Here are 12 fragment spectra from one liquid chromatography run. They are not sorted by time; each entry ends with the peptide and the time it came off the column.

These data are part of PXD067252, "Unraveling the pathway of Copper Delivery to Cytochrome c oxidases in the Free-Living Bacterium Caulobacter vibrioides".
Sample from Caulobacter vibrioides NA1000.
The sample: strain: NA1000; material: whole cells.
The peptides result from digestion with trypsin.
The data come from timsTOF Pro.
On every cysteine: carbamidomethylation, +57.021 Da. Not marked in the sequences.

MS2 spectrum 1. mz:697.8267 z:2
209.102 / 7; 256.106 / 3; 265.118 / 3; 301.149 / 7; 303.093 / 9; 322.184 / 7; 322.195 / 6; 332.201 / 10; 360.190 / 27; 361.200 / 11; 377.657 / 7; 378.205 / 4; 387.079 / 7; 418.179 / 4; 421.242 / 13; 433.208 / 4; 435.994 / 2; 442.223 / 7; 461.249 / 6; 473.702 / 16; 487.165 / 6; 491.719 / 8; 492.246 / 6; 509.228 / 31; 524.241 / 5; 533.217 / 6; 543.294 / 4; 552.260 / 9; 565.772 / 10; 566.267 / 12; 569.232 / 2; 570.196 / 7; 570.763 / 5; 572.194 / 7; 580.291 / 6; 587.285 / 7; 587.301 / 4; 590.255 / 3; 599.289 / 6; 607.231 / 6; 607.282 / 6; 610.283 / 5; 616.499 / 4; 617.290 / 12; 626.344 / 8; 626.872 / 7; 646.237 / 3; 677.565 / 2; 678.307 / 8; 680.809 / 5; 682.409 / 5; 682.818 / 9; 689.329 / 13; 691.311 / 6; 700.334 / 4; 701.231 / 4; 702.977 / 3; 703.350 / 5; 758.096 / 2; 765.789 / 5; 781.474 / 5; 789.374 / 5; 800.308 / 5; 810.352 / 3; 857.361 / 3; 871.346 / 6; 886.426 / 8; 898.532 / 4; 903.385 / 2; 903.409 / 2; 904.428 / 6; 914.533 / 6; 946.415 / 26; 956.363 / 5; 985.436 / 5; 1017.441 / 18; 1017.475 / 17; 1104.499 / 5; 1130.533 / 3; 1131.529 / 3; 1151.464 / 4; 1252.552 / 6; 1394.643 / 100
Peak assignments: 265.118 b2+; 360.190 b3-H2O+; 378.205 b3+; 473.702 y8++; 492.246 y4+; 509.228 y9++; 565.772 y10++; 590.255 y5-NH3+; 607.282 y5+; 678.307 y6+; 903.409 b8+; 946.415 y8+; 1017.441 y9+; 1130.533 y10+; 1131.529 y10+ isotope; 1394.643 p+
Assignment: YTLAHMADDMVK, almost certain
Recorded at 32.5 min

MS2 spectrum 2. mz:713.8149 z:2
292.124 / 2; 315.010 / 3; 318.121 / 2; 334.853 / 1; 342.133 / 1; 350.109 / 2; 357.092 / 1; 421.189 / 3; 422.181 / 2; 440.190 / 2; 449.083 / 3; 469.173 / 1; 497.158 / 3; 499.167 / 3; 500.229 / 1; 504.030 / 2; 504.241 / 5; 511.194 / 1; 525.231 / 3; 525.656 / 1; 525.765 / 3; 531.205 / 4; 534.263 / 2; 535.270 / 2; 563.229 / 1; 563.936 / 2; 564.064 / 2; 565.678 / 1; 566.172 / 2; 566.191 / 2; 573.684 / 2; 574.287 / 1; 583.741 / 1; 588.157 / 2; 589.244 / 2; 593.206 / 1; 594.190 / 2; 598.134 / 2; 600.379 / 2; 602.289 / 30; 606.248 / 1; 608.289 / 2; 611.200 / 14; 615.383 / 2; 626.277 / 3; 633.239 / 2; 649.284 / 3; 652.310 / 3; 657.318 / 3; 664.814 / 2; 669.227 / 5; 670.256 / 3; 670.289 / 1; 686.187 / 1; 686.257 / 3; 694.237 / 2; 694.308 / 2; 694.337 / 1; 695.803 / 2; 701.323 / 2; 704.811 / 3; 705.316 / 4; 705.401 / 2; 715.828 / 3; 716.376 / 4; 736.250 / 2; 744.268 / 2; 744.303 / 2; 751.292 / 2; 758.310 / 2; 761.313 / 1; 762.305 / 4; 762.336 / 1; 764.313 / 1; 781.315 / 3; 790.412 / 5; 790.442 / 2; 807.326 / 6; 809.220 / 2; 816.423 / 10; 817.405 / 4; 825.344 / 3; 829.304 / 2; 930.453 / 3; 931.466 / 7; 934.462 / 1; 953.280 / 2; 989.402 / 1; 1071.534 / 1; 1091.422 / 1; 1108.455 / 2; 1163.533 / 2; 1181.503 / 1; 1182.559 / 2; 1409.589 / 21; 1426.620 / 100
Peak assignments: 497.158 b4+; 534.263 y10++; 593.206 b5-H2O+; 594.190 b5-NH3+; 602.289 y6+; 611.200 b5+; 649.284 y12++; 694.237 b6-H2O+; 704.811 p-H2O++; 705.316 p-H2O++ isotope; 807.326 b7-H2O+; 816.423 y8+; 825.344 b7+; 930.453 y9+; 1091.422 b10-NH3+; 1108.455 b10+; 1182.559 y11+; 1426.620 p+
Assignment: (+42.01)-SDDHNTIPADGSR, almost certain
Recorded at 17.9 min

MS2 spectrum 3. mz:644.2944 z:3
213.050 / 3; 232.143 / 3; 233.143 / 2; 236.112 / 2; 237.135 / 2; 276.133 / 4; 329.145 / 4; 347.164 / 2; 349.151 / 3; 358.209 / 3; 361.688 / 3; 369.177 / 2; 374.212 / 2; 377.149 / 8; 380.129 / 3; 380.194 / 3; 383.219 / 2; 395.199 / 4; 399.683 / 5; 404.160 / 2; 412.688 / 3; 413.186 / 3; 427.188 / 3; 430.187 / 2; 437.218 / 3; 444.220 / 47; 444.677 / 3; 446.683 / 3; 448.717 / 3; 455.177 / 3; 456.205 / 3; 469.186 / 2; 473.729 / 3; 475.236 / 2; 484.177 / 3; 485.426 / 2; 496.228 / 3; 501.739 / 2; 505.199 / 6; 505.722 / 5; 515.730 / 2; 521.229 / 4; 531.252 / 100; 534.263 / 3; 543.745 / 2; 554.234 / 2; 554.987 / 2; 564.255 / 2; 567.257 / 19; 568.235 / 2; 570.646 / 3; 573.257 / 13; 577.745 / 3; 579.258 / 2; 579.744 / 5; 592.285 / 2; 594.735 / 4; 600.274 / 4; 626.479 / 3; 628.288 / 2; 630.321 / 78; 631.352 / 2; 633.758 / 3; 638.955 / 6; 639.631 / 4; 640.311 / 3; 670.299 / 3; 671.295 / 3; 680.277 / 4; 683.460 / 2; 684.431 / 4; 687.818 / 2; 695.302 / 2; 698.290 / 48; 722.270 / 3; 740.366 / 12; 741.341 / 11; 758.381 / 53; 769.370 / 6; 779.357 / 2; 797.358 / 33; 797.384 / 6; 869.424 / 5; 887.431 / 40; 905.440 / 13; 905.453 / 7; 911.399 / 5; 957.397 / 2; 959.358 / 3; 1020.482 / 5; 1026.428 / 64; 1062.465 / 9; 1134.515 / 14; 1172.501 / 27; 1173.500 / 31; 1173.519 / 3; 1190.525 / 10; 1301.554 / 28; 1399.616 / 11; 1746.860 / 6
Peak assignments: 232.143 y2+; 237.135 b2+; 276.133 int. FQ; 329.145 int. VND; 347.164 y3+; 395.199 b4+; 427.188 y4-NH3+; 444.220 y4+; 456.205 b9++; 501.739 y9-H2O++; 505.199 b10-NH3++; 531.252 y5+; 567.257 b6+; 630.321 y6+; 670.299 a7+; 680.277 b7-H2O+; 698.290 b7+; 740.366 y7-H2O+; 741.341 y7-NH3+; 758.381 y7+; 769.370 a8+; 779.357 b8-H2O+; 797.358 b8+; 887.431 y8-H2O+; 905.453 y8+; 911.399 b9+; 1020.482 y9+; 1026.428 b10+; 1134.515 y10+; 1173.500 b11+; 1301.554 b12+
Assignment: VHASGDMVNDFQVSPDGR, almost certain
Recorded at 30.5 min

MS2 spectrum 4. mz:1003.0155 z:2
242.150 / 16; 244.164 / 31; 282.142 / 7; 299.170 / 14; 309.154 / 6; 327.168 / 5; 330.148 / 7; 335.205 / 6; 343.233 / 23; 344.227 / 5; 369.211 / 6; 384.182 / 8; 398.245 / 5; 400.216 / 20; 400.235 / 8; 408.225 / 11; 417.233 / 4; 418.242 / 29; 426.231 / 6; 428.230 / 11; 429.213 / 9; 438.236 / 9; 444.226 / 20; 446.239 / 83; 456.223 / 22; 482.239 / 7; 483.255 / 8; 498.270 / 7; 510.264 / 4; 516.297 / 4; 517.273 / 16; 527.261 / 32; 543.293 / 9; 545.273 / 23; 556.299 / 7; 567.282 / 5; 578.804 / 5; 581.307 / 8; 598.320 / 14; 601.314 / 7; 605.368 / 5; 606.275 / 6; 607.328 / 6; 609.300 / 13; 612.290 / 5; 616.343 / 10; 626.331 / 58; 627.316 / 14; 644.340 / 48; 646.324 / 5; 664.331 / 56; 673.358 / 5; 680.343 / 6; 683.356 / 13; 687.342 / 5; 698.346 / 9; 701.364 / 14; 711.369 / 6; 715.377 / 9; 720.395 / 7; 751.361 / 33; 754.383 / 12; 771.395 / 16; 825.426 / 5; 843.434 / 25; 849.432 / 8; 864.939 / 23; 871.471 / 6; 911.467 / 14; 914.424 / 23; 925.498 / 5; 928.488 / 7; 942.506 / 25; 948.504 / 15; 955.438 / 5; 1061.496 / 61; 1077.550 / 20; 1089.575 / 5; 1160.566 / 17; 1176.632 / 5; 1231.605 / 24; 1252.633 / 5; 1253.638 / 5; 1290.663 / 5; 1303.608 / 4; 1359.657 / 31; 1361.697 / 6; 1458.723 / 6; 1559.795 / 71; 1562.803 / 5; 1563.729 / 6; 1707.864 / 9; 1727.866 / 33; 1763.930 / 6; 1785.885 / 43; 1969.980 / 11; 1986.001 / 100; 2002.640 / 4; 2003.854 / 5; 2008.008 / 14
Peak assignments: 242.150 b2+; 244.164 y2+; 282.142 b3-NH3+; 299.170 b3+; 343.233 y3+; 418.242 a4+; 428.230 b4-H2O+; 429.213 b4-NH3+; 446.239 b4+; 483.255 int. PTANV; 543.293 b5+; 605.368 y5+; 616.343 a6+; 626.331 b6-H2O+; 627.316 b6-NH3+; 644.340 b6+; 698.346 b7-NH3+; 715.377 b7+; 720.395 y6+; 771.395 y14-H2O++; 849.432 y7+; 911.467 b9-NH3+; 928.488 b9+; 948.504 y8+; 1077.550 y9+; 1290.663 y11+; 1361.697 y12+; 1559.795 y14+; 1563.729 b14+
Assignment: QLGFPTANVEVEDYVVPK, almost certain
Probable co-eluting peptide: AFGPATVGAAVFYSPEYAGK/2 at m/z 1002.00, with 438.236 y4+; 444.226 b5+; 545.273 b6+; 567.282 y5+; 664.331 y6+; 701.364 b8+; 751.361 y7+; 843.434 b10+; 914.424 y8+; 942.506 b11+; 1061.496 y9+; 1089.575 b12+; 1160.566 y10+; 1231.605 y11+; 1252.633 b13+; 1359.657 y13+; 1458.723 y14+; 1727.866 y17+
Recorded at 41.6 min

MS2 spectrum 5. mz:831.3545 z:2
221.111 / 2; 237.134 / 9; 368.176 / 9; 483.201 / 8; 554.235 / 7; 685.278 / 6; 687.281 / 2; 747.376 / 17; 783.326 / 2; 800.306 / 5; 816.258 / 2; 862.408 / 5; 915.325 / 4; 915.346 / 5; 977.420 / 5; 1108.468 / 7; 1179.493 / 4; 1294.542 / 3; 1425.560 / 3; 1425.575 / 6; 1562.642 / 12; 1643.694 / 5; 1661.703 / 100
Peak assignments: 237.134 b2+; 368.176 b3+; 483.201 b4+; 554.235 b5+; 685.278 b6+; 747.376 y7+; 800.306 b7+; 862.408 y8+; 915.325 b8+; 977.420 y9+; 1108.468 y10+; 1179.493 y11+; 1294.542 y12+; 1425.575 y13+; 1562.642 y14+; 1661.703 p+
Assignment: VHMDAMDDPFAAADR, almost certain
Recorded at 34.9 min

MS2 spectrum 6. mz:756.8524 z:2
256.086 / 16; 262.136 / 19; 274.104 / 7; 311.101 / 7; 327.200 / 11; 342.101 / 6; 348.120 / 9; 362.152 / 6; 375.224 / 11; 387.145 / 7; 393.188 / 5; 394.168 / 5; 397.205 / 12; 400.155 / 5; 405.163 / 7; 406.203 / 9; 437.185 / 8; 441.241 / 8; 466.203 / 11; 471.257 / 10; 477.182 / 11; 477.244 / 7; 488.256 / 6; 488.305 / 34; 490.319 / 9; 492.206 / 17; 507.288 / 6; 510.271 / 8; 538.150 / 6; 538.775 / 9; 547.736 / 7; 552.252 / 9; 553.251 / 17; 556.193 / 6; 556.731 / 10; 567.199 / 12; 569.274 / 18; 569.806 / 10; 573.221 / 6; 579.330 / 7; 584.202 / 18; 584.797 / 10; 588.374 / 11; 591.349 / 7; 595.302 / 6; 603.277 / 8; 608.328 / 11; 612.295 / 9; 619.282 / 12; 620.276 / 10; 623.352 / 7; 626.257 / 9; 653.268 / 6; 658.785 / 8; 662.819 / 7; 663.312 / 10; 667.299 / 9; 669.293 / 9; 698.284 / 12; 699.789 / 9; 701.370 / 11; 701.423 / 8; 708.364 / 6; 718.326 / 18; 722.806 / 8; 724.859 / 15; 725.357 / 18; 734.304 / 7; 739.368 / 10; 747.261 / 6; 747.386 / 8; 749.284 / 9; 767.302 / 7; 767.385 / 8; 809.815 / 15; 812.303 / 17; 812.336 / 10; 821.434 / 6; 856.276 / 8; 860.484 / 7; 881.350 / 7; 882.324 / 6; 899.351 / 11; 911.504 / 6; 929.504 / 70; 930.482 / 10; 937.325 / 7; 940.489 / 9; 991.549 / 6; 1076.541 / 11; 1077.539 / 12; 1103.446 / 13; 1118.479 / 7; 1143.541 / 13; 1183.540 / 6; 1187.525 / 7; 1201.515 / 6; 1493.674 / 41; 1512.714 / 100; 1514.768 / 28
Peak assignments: 262.136 y2+; 274.104 b3+; 375.224 y3+; 488.305 y4+; 538.775 y10++; 584.202 b5+; 701.423 y6+; 724.859 p-CH4SO++; 725.357 p-CH4SO++ isotope; 911.504 y9-H2O+; 929.504 y9+; 1076.541 y10+; 1077.539 y10+ isotope
Assignment: ASDYM(+15.99)GNGNVLLDK, almost certain
Recorded at 27.9 min

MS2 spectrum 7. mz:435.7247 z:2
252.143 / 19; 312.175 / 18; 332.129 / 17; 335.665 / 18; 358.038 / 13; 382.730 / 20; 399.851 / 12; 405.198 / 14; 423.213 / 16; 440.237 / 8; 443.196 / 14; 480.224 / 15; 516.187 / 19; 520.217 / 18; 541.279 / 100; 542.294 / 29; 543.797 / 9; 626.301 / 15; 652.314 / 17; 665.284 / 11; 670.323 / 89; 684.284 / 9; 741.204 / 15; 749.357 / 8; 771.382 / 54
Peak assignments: 312.175 y2+; 335.665 y5++; 423.213 y3-NH3+; 440.237 y3+; 541.279 y4+; 652.314 y5-H2O+; 670.323 y5+; 771.382 y6+
Assignment: VTETQHR, almost certain
Recorded at 2.9 min

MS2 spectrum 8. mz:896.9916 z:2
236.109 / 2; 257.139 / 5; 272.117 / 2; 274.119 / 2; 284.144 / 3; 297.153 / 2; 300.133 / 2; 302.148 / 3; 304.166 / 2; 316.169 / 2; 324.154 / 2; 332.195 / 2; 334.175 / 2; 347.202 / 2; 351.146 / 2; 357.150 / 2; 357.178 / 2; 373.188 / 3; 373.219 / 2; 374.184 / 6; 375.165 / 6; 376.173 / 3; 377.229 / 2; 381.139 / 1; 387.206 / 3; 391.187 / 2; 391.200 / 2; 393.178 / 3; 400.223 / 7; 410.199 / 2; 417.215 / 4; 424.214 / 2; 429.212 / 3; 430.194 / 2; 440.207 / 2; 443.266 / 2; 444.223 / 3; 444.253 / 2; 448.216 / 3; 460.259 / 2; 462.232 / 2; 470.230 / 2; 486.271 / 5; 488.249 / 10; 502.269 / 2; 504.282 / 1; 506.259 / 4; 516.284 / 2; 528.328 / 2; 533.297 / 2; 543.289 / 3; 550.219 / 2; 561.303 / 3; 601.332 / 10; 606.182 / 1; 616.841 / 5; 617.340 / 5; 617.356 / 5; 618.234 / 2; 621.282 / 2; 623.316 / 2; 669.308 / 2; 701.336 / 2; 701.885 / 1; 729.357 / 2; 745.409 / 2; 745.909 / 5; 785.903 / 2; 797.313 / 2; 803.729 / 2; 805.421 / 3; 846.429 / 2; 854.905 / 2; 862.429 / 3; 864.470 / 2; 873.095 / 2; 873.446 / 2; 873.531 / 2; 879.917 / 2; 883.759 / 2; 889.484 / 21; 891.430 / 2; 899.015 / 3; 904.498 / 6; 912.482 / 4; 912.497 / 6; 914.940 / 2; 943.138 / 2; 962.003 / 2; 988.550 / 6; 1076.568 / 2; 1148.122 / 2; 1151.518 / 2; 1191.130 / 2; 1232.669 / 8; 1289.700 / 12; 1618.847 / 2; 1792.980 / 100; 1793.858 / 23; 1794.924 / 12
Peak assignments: 302.148 int. GPF; 304.166 b3+; 334.175 int. FVS; 373.188 b4-H2O+; 391.200 b4+; 400.223 y3+; 486.271 b5-H2O+; 504.282 b5+; 528.328 y4+; 543.289 b6-H2O+; 561.303 b6+; 616.841 y10++; 617.340 y10++ isotope; 701.885 y12++; 745.409 y13++; 745.909 b14++; 805.421 b8+; 889.484 y7+; 904.498 b9+; 988.550 y8+; 1232.669 y10+; 1289.700 y11+; 1618.847 b15+; 1792.980 p+
Assignment: GFVSLGPFVPYTKPQR, almost certain
Recorded at 39.9 min

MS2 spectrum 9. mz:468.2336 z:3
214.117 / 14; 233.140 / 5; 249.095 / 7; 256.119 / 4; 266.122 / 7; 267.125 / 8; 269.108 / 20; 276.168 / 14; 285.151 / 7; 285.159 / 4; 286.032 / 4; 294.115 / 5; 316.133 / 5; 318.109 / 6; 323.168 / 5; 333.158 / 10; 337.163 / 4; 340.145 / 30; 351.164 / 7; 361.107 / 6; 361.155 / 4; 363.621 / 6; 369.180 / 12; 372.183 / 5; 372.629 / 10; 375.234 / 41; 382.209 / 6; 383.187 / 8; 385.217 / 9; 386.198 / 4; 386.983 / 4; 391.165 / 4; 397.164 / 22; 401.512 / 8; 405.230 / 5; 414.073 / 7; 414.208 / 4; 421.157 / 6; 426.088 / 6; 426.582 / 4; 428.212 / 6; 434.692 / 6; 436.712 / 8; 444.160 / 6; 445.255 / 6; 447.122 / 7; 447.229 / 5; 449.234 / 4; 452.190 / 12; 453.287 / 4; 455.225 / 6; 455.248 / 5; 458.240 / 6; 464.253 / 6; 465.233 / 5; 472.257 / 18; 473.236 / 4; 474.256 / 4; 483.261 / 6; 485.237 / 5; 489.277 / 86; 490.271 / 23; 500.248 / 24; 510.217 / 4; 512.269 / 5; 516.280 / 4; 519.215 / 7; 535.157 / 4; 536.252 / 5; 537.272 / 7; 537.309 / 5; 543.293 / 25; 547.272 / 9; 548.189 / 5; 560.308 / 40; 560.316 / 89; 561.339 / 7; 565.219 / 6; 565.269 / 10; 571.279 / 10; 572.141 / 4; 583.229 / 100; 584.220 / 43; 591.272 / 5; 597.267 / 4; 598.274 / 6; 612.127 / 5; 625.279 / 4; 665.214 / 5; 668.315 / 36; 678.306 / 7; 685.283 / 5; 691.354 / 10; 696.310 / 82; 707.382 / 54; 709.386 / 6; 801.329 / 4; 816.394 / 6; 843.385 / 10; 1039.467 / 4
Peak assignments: 214.117 int. NV; 269.108 b2+; 276.168 y2+; 333.158 int. FAN; 337.163 int. HAGA; 340.145 b3+; 375.234 y3+; 397.164 b4+; 472.257 y4-NH3+; 489.277 y4+; 543.293 y5-NH3+; 560.316 y5+; 565.219 b6-H2O+; 583.229 b6+; 668.315 a7+; 678.306 b7-H2O+; 696.310 b7+; 707.382 y6+; 843.385 b8+
Assignment: MHAGADLFANVTR, almost certain
Recorded at 33.3 min

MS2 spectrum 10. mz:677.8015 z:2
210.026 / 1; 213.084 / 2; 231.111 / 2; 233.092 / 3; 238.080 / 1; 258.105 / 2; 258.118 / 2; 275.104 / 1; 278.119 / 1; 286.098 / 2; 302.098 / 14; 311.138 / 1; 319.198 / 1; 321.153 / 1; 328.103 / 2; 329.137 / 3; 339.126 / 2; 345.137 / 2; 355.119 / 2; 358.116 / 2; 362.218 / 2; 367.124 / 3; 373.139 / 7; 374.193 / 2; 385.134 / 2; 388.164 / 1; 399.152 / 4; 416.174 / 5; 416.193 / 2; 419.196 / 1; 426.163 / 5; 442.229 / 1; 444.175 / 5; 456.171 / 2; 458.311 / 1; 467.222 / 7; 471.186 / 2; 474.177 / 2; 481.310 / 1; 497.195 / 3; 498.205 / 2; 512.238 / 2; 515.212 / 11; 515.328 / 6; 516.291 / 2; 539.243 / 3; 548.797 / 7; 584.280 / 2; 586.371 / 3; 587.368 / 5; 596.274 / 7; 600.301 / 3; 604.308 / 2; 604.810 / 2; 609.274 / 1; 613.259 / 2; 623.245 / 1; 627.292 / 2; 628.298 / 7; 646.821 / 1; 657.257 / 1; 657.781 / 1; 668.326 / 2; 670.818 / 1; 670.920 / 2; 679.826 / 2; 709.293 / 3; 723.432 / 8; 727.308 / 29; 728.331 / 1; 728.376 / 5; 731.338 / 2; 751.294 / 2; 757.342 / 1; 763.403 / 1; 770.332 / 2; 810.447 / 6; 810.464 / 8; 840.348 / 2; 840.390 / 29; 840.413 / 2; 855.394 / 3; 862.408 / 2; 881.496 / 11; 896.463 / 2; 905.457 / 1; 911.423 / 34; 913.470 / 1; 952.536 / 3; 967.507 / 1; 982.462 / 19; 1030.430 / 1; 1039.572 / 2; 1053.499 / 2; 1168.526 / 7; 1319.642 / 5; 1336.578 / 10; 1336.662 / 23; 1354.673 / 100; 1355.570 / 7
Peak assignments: 302.098 b3+; 321.153 y2-NH3+; 355.119 b4-H2O+; 373.139 b4+; 416.174 a5+; 426.163 b5-H2O+; 444.175 b5+; 467.222 y3+; 497.195 b6-H2O+; 515.212 b6+; 596.274 y4+; 600.301 a7+; 628.298 b7+; 709.293 y5-H2O+; 727.308 y5+; 840.390 y6+; 911.423 y7+; 982.462 y8+; 1053.499 y9+; 1168.526 y10+
Assignment: GEDAAAIMEEYR, almost certain
Recorded at 33.5 min

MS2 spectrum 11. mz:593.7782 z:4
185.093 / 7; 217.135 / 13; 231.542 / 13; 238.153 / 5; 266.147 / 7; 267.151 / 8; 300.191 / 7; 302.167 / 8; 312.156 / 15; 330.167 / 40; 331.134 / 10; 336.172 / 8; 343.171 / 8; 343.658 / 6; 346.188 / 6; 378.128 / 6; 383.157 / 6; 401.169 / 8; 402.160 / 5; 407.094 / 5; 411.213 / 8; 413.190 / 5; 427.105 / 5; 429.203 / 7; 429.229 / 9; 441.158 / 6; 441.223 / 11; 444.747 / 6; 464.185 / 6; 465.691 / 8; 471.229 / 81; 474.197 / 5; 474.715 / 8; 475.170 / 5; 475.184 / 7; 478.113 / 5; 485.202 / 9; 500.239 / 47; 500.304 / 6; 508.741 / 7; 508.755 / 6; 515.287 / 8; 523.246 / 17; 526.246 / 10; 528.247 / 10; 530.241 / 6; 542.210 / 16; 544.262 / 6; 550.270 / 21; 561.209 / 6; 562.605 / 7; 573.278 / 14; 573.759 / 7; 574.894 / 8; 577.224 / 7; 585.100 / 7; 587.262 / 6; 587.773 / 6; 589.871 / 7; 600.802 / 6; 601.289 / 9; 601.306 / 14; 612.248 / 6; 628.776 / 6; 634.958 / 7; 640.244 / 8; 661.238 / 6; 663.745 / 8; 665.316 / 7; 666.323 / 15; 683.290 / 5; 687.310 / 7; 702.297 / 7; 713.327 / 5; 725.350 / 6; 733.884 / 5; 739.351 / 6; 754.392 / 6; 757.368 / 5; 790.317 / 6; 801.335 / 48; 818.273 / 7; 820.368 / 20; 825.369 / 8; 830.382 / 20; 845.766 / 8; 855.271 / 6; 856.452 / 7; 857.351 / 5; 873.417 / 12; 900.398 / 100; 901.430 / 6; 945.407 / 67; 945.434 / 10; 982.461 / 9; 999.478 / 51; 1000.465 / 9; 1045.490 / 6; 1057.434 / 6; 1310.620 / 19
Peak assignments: 300.191 int. TVV; 312.156 int. VET-H2O; 330.167 int. VET; 343.171 b3+; 343.658 y5++; 378.128 int. FDD; 401.169 y6++; 441.223 y3+; 471.229 b4+; 475.184 int. PFDD; 500.239 y8++; 550.270 b5-H2O+; 587.262 b10++; 628.776 b11-H2O++; 687.310 b12++; 801.335 y6+; 820.368 y14-H2O++; 830.382 b7+; 900.398 y7+; 945.407 b8+; 999.478 y8+; 1310.620 y11-H2O+
Assignment: GREQPFDDVETVVVDNMHER, almost certain
Recorded at 38.5 min

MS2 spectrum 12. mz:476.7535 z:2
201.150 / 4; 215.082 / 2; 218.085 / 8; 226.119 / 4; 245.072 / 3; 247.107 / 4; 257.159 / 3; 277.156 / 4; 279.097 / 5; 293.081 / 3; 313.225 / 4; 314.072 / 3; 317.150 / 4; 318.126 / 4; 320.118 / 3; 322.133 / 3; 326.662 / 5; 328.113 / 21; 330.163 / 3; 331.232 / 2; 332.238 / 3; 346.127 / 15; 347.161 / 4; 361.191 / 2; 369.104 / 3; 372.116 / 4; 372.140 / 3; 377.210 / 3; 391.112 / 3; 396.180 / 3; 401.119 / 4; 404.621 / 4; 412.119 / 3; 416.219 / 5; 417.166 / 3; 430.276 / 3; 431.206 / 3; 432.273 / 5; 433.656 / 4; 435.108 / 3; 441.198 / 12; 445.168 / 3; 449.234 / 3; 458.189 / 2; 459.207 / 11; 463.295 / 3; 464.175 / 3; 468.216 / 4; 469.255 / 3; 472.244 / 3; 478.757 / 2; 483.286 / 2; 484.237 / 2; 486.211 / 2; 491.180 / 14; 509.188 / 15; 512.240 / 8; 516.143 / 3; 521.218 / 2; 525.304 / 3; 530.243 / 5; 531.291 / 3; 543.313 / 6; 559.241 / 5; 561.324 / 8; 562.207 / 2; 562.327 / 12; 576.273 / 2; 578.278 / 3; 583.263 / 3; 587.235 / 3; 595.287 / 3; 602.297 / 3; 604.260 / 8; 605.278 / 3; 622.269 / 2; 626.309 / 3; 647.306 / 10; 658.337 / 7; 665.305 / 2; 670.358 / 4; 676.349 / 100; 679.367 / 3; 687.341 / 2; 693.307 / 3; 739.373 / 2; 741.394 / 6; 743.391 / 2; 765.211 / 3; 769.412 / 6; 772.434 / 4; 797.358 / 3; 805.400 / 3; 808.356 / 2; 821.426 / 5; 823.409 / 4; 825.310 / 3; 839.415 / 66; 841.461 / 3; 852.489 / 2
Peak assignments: 277.156 b2+; 313.225 y3-H2O+; 330.163 y6-NH3++; 331.232 y3+; 459.207 int. DETL; 509.188 int. YDET; 521.218 b4+; 543.313 y5-H2O+; 561.324 y5+; 604.260 b5-H2O+; 622.269 b5+; 658.337 y6-H2O+; 676.349 y6+; 839.415 y7+
Assignment: LYDETLAK, almost certain
Recorded at 23.2 min